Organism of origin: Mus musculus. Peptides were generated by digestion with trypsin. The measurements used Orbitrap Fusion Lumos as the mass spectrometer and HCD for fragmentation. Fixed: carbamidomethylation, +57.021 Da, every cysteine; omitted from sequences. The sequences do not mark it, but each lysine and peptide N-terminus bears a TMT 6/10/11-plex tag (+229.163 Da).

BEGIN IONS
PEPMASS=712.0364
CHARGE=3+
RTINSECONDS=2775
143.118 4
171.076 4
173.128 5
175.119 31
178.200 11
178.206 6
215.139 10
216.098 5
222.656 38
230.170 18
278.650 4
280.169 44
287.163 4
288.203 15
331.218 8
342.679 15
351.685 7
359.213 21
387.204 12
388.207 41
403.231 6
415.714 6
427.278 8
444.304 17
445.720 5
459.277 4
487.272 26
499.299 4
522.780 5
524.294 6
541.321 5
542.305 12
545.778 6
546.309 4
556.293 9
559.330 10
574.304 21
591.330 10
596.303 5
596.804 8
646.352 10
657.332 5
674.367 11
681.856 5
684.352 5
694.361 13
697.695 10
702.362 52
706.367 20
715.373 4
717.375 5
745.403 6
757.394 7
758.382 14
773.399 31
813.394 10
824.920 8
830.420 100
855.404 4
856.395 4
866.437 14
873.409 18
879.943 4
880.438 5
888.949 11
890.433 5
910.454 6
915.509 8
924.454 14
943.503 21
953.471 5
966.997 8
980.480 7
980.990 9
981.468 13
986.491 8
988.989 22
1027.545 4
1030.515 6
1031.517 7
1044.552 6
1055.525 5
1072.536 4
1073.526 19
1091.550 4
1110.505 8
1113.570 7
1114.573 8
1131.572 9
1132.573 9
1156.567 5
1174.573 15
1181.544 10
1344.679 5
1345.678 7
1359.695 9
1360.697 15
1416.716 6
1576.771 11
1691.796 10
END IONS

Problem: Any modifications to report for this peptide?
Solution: No modifications to list.

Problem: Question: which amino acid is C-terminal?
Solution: That is arginine (R).

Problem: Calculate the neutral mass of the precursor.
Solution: Applying (m/z − 1.00728) × 3 yields 2133.087 Da.

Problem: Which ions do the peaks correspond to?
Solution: 175.12 y1 +R, 288.20 y2 +L, 444.30 y3 +R, 222.66 y3++, 559.33 y4 +D, 280.17 y4++, 388.21 y6++ +TD, 890.43 y7 +D, 445.72 y7++, 545.78 y9++ +SL, 596.30 y10++ +T, 359.21 b1 +E, 487.27 b2 +Q, 574.30 b3 +S, 702.36 b4 +Q, 773.40 b5 +A, 830.42 b6 +G, 943.50 b7 +L, 1044.55 b8 +T, 1359.70 b11 +SLD, 427.28 y3-NH3, 541.32 y4-H2O, 542.31 y4-NH3, 657.33 y5-NH3, 757.39 y6-H2O, 758.38 y6-NH3, 873.41 y7-NH3, 986.49 y8-NH3, 1072.54 y9-H2O, 1073.53 y9-NH3, 1174.57 y10-NH3, 1344.68 y12-NH3, 879.94 y16-NH3++, 556.29 b3-H2O, 684.35 b4-H2O, 813.39 b6-NH3, 1113.57 b9-H2O, 331.22 a1, 459.28 a2, 546.31 a3, 674.37 a4, 745.40 a5, 915.51 a7, 706.37 p-NH3+++, 215.14 int. LT, 216.10 int. QS, 230.17 cleaved tag, 880.44 y16-NH3++ isotope, 1114.57 b9-H2O isotope, 1345.68 y12-NH3 isotope, 1360.70 b11 isotope

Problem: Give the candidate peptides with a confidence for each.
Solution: EQSQAGLTSLDTDDRLR
Probability correct: 0.99

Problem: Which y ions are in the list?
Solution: y1, y2, y3, y4, y6, y7, y9 and y10.

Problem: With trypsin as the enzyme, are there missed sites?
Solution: 1 left uncut: after R15.